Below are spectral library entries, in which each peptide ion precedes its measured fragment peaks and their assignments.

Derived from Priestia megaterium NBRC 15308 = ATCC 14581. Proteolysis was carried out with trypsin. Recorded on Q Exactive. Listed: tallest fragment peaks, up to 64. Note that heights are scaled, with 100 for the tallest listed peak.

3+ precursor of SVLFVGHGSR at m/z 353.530
84.08	2	?
86.10	33	immonium L/I
87.06	14	?
110.07	7	immonium H
112.09	1	immonium R-NH3
114.09	16	?
120.08	48	immonium F
129.10	3	?
141.10	1	?
147.11	1	?
158.09	1	y1-NH3
159.11	100	a2
167.09	2	internal GH-CO
171.15	5	?
175.12	4	y1
178.06	2	?
185.17	1	?
187.11	12	b2
195.09	6	internal GH
219.15	10	internal FV-CO
228.62	14	y4^2
233.16	23	internal LF-CO
239.61	9	?
247.14	2	internal FV
261.16	10	internal LF
294.16	1	internal VGH
319.17	11	y3
418.18	1	?
456.23	4	y4
478.21	2	?
513.25	32	y5
594.31	2	y6-H2O
612.32	17	y6
759.39	3	y7
Posterior probability: 99%